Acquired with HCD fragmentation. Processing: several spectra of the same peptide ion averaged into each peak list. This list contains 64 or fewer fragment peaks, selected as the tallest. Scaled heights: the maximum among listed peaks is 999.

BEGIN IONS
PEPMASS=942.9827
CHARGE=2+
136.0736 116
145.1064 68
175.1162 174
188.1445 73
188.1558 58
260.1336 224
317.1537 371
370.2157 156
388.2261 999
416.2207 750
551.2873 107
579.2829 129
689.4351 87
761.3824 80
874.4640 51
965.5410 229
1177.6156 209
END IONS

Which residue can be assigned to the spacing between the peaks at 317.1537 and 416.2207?
Observed difference: 99.0670. Matching residue: valine (V). Residue mass: 99.0684.

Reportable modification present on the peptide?
Yes, an iTRAQ 4-plex tag on the N-terminus and an iTRAQ 4-plex tag on K10.

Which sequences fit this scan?
  [iTRAQ4plex]-DGVYEPDFEK[iTRAQ4plex]LER - 0.99

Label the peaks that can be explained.
immonium Y at 136.0736; cleaved tag at 145.1064; y1+ at 175.1162; b1+ at 260.1336; b2+ at 317.1537; a3+ at 388.2261; b3+ at 416.2207; a4+ at 551.2873; b4+ at 579.2829; y4+ at 689.4351; internal-PDFEK[iTRAQ4plex] at 761.3824; internal-PDFEK[iTRAQ4plex]L at 874.4640; y6+ at 965.5410; y8+ at 1177.6156